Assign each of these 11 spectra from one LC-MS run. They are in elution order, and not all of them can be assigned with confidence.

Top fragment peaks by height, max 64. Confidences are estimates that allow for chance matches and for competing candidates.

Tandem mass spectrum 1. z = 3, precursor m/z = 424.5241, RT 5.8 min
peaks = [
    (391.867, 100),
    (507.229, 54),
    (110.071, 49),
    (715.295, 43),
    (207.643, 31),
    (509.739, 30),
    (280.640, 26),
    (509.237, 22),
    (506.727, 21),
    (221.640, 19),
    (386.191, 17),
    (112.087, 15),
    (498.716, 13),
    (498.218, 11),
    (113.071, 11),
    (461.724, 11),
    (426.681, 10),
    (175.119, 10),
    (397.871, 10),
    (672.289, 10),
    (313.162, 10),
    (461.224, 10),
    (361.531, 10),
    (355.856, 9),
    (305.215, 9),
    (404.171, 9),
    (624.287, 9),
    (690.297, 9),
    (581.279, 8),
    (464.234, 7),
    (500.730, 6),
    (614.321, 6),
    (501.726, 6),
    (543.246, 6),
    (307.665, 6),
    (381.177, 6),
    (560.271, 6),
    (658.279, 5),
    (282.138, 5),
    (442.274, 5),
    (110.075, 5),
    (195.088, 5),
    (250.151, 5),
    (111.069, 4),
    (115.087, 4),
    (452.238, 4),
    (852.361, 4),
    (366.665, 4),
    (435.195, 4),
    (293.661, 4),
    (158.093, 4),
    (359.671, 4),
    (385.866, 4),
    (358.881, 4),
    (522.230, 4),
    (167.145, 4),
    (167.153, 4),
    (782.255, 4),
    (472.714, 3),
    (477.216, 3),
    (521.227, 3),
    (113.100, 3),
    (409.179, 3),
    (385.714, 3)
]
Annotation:
y1 175.119
b1 442.274
b1++ 221.640
b2++ 250.151
b3 614.321
b3++ 307.665
b4++ 385.714
y1-NH3 158.093
y3-H3PO4 404.171
y4-H3PO4 560.271
y4-H3PO4++ 280.640
y6-H3PO4++ 366.665
parent-H3PO4+++ 391.867
imm H 110.071
imm R-NH3 112.087
cleaved tag 305.215
Likeliest peptide: (+304.21)-HGDRC(+57.02)S(+79.97)R
Probability correct: 0.40

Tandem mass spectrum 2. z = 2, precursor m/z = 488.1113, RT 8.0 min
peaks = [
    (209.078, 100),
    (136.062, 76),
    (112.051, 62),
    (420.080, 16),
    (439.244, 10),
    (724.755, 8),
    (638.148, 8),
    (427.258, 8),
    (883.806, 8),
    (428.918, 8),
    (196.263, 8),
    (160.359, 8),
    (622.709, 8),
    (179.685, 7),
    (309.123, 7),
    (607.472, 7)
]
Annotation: none made
Likeliest peptide: not identified

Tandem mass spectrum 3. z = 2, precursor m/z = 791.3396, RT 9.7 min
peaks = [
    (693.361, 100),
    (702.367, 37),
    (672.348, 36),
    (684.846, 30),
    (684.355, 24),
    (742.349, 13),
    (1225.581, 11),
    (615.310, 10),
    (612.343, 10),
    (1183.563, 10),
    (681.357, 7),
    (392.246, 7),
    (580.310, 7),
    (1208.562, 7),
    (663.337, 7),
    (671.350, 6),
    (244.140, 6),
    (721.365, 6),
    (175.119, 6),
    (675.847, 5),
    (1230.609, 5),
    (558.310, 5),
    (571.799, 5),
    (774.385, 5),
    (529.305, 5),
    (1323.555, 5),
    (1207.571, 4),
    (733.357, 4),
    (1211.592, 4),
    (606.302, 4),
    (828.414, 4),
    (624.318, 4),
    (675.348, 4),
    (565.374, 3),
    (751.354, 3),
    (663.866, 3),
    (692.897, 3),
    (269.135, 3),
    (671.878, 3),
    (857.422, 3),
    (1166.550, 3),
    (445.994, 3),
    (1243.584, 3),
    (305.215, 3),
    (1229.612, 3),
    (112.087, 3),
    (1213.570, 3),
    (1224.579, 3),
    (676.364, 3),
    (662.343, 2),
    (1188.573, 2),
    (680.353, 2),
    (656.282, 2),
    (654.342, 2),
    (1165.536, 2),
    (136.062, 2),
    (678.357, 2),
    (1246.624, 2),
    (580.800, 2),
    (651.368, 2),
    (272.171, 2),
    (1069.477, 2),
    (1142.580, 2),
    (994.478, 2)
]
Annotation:
y1 175.119
y5 656.282
b1 392.246
b2 529.305
y2-H3PO4 244.140
y5-H3PO4 558.310
y7-H3PO4 774.385
b3-H3PO4 612.343
b5-H3PO4 828.414
b8-H3PO4 1142.580
b8-H3PO4++ 571.799
parent-H3PO4++ 742.349
imm R-NH3 112.087
cleaved tag 305.215
Likeliest peptide: (+304.21)-SHT(+79.97)SEGTRS(+79.97)R
Probability correct: 0.85
Source protein: Protein NDRG1 (NDRG1, Q92597)

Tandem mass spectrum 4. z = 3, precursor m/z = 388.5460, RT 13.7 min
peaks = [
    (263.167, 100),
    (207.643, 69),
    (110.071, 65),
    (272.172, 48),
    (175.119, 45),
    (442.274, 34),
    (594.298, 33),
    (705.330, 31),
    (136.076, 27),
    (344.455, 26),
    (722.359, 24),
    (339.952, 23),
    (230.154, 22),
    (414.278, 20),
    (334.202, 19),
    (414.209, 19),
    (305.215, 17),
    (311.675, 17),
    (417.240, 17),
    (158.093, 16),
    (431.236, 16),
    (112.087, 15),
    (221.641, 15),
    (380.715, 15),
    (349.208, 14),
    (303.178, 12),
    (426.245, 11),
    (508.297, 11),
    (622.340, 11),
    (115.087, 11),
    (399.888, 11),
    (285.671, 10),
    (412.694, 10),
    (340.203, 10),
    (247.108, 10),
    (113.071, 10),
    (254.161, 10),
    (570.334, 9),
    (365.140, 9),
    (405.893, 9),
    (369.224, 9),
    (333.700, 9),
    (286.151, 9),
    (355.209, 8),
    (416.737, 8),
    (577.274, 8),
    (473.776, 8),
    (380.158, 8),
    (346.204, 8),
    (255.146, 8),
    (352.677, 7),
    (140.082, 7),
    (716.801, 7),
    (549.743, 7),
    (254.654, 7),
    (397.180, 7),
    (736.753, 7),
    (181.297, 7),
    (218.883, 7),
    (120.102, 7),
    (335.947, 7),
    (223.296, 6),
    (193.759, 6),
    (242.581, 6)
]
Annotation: none made
Likeliest peptide: unidentified

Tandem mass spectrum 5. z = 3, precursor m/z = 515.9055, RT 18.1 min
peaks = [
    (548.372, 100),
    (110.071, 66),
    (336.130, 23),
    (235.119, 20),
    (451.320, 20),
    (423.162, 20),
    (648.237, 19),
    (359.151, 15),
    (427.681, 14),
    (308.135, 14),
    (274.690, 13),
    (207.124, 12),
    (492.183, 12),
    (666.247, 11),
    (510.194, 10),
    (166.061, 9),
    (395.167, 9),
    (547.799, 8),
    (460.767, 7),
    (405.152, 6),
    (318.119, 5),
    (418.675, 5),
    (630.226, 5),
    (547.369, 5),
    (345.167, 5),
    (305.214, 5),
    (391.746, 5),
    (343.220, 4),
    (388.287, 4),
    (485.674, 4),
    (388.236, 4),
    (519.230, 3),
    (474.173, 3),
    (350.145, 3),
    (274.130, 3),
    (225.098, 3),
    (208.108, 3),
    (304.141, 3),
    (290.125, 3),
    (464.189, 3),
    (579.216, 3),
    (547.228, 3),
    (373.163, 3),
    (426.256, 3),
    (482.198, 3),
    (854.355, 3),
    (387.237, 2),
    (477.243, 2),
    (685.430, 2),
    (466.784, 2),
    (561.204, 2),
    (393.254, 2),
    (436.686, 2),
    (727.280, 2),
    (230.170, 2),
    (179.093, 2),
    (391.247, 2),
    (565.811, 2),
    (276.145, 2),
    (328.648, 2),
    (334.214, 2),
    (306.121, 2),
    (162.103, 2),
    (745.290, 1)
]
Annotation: none made
Likeliest peptide: no peptide assigned

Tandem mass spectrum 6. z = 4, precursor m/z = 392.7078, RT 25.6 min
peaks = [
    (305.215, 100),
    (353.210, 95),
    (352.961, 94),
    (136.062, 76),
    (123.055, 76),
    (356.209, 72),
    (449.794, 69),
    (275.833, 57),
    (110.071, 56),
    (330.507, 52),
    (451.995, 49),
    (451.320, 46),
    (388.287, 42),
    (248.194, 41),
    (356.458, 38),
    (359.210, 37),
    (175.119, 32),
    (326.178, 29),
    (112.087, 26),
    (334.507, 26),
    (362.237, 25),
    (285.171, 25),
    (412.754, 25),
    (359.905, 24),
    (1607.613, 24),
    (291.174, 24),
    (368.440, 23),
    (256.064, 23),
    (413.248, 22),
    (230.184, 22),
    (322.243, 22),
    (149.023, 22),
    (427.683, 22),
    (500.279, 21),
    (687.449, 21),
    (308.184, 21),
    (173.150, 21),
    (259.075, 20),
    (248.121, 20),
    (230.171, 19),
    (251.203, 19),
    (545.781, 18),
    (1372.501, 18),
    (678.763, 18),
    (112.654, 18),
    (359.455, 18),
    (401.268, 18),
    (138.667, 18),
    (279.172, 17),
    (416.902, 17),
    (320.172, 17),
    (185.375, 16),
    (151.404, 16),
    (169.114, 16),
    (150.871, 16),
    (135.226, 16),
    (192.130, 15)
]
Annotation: none made
Likeliest peptide: no reliable match

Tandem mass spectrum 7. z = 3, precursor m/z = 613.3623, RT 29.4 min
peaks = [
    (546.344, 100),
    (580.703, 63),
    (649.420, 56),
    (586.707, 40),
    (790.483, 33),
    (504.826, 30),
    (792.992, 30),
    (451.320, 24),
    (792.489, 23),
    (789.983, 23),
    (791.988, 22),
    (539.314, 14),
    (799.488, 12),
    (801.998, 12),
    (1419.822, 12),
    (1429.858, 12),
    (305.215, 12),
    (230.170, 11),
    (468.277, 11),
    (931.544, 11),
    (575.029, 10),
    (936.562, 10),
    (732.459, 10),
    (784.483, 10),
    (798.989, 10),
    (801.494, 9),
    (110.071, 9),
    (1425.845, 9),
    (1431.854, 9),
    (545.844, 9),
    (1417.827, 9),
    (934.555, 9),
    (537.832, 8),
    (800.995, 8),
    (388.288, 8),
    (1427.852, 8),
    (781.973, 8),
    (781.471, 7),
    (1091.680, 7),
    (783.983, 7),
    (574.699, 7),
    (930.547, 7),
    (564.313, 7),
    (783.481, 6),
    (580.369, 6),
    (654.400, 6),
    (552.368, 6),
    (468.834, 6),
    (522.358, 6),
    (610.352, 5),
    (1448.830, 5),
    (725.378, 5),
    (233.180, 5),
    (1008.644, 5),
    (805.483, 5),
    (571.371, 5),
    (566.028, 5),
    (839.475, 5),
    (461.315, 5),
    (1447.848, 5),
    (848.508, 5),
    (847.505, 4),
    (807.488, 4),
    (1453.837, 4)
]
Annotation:
y1 451.320
y2 552.368
y3 649.420
b1 461.315
b3 1008.644
b3++ 504.826
y4-H3PO4 732.459
b4-H3PO4 1091.680
b4-H3PO4++ 546.344
parent-H3PO4+++ 580.703
cleaved tag 305.215
Likeliest peptide: (+304.21)-RK(+304.21)DT(+79.97)PTK(+304.21)
Probability correct: 0.75

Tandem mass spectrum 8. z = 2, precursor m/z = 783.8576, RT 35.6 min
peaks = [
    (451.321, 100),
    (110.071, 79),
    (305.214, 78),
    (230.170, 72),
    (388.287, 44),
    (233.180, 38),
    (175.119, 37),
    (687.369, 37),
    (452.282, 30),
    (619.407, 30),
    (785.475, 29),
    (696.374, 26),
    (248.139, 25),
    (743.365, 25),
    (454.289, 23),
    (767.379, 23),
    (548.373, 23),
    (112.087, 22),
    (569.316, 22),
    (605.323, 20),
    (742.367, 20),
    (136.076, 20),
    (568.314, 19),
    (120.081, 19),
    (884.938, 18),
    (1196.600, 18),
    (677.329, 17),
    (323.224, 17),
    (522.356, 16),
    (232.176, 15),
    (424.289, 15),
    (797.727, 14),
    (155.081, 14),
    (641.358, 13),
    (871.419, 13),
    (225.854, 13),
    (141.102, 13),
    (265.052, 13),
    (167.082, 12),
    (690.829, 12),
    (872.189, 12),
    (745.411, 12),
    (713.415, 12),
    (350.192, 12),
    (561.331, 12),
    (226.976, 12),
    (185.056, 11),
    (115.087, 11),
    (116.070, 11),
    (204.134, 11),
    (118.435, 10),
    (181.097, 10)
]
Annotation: none made
Likeliest peptide: none found

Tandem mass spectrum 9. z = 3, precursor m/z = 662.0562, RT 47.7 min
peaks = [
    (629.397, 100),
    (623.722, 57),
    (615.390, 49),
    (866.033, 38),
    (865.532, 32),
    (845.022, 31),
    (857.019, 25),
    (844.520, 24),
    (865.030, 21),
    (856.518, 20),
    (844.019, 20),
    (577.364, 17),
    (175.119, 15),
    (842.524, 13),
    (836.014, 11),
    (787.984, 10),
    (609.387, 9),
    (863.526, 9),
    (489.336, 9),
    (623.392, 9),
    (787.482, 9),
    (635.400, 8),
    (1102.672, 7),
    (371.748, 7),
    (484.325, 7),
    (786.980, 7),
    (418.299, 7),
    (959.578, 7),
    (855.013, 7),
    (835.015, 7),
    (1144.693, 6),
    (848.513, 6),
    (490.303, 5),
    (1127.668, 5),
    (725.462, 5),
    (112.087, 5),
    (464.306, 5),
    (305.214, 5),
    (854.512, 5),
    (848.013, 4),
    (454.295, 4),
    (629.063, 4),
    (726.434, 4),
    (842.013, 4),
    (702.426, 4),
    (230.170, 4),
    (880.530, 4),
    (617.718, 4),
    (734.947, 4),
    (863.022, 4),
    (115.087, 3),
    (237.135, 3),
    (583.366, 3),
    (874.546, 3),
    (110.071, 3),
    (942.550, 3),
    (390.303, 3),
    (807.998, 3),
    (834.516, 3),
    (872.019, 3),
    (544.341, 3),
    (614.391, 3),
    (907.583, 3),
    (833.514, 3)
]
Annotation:
y1 175.119
y4 484.325
y8 907.583
y8++ 454.295
b1 418.299
b2 489.336
b4++ 371.748
y11-H3PO4 1144.693
y14-H3PO4++ 734.947
b4-NH3 725.462
b7-H3PO4++ 490.303
a1 390.303
parent-H3PO4+++ 629.397
imm R-NH3 112.087
cleaved tag 305.214
Likeliest peptide: (+304.21)-IAPRPAS(+79.97)GPIRPIVR
Probability correct: 0.85
Source protein: Large ribosomal subunit protein eL13 (RPL13, P26373)

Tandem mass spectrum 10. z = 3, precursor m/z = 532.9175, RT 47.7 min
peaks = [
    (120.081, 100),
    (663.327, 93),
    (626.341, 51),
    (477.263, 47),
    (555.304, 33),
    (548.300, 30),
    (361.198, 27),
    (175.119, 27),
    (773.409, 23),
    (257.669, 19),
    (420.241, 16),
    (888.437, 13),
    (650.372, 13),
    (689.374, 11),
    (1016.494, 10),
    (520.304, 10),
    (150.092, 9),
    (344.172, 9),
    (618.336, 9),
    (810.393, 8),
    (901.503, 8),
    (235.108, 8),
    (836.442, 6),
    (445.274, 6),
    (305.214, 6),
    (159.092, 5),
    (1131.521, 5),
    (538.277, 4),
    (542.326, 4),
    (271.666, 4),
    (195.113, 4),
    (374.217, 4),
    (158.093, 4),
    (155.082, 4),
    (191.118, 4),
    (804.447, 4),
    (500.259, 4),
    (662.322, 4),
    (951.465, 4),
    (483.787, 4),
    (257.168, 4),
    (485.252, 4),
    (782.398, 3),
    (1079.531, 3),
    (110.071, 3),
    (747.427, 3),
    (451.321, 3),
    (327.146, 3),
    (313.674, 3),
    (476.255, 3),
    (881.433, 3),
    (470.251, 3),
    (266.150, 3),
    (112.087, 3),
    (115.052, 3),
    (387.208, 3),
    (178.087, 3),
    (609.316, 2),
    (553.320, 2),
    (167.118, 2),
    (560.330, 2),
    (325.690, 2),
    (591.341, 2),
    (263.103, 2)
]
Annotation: none made
Likeliest peptide: no confident match

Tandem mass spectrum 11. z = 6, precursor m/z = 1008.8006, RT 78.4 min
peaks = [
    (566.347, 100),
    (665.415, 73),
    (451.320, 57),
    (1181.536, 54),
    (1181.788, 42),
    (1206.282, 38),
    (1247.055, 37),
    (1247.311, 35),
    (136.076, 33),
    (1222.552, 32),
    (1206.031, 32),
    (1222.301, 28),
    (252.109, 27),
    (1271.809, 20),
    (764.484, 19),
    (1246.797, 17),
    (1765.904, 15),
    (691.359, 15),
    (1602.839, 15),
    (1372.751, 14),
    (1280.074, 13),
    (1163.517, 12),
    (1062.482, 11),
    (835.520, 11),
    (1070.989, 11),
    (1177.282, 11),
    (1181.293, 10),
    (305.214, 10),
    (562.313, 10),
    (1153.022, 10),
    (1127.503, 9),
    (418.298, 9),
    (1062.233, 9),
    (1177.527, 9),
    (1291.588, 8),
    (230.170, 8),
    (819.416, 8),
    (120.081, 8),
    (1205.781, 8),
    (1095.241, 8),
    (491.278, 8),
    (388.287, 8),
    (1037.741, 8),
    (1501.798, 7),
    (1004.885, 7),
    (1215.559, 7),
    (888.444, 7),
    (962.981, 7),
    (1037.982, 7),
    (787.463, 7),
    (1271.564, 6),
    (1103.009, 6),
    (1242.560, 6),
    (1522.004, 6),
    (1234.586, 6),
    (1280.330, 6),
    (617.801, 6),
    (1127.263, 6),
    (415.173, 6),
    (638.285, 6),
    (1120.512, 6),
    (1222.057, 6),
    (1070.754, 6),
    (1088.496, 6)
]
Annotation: none made
Likeliest peptide: not identified

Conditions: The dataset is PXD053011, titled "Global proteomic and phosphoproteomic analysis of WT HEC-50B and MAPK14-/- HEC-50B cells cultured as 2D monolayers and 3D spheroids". Species sampled: Homo sapiens. Proteolysis: trypsin. Acquired on Orbitrap Exploris 480 with HCD.